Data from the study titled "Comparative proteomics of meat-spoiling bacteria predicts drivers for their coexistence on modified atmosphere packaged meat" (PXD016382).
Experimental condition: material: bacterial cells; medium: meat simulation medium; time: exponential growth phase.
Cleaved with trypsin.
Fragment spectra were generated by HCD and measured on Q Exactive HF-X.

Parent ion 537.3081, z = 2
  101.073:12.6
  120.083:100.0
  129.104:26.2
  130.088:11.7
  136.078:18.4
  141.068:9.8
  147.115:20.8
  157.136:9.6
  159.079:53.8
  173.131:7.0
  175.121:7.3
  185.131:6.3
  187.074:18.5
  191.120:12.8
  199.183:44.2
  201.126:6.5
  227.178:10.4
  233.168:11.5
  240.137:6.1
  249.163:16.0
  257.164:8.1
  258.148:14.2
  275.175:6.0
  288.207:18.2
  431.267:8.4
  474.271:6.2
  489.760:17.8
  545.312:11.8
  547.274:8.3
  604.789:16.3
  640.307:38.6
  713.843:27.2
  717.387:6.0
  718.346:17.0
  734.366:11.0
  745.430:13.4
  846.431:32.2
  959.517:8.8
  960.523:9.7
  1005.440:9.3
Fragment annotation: y1 +R at 175.121 | y2 +I at 288.207 | y4 +AD at 474.271 | y5 +A at 545.312 | y7 +SI at 745.430 | y9 +SQ at 960.523 | b2 +IS at 201.126 | a2 at 173.131 | Q immonium at 101.073
Top hit: ISQSIAADIR [90%]
Monoisotopic mass: 1072.5877 Da
Mass error: +13.0 ppm
Explained intensity: 13%
Cleavages seen: 7 of 9
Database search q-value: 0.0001
Measured neutral mass: 1072.602 Da
Residues whose order the peaks leave open: S4-I5, A7-D8